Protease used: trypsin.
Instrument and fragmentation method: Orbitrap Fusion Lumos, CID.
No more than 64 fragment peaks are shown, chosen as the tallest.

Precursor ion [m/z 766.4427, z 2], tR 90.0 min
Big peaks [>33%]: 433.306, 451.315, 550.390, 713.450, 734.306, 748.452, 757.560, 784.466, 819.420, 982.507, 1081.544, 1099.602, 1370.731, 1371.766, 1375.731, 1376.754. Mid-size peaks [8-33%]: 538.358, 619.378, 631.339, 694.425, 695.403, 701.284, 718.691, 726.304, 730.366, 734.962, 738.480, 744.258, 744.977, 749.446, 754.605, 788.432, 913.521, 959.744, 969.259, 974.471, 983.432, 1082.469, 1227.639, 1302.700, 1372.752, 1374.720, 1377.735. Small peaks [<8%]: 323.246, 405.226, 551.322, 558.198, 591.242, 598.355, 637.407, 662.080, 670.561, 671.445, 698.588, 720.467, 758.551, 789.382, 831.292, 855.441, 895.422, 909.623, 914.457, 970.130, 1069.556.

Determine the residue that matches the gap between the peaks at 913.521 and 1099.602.
The step is 186.081; tryptophan (W) has residue mass 186.079 and matches it.

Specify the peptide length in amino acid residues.
It contains 7 residues.

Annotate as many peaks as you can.
451.315,y1+
550.390,y2+
713.450,y3+
784.466,y4+
913.521,y5+
1099.602,y6+
819.420,b4+
982.507,b5+
1081.544,b6+
433.306,y1-H2O+
730.366,b3-H2O+

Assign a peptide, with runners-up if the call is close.
[+304.2071]-QWEAYVK[+304.2071] (confidence 0.99)

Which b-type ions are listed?
b4, b5 and b6.